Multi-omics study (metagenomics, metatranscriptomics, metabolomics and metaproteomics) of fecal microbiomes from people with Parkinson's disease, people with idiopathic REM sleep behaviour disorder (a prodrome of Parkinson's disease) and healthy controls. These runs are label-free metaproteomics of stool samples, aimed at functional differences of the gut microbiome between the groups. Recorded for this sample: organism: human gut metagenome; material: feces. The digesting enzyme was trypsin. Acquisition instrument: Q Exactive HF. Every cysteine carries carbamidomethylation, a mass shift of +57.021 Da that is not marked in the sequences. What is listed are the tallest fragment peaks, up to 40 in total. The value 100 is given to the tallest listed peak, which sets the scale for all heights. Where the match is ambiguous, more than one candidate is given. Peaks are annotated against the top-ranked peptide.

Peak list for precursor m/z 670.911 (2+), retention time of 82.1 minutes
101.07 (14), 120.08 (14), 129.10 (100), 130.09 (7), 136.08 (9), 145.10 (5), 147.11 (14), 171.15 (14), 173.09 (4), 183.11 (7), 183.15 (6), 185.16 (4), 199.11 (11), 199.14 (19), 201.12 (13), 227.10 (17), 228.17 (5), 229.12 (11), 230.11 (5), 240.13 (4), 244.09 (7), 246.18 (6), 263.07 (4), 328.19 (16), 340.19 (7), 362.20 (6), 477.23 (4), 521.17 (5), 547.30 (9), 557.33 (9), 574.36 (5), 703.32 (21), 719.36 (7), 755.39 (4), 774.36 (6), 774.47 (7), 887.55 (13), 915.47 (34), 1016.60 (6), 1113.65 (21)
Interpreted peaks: 147.11: y1, 246.18: y2, 574.36: y5, 774.47: y7, 887.55: y8, 1016.60: y9, 1113.65: y10, 557.33: y10 2+, 228.17: b2, 129.10: y1-H2O, 130.09: y1-NH3, 101.07: imm. Q
First choice: VKPELSLSQIVK (99%)
Modified residues: none
Formula: C61H109N15O18
Calculated mass: 1339.8075 Da
Bond coverage: 7 of 11
Residues the ladder does not order: V1-K2, S6-L7, S8-I10
Further peaks fit a co-eluting peptide: LDQFM[Oxidation]DLIDKAPEDSQK (3+, m/z 670.32): 229.12: b2, 362.20: y3, 477.23: y4, 703.32: y6, 774.36: y7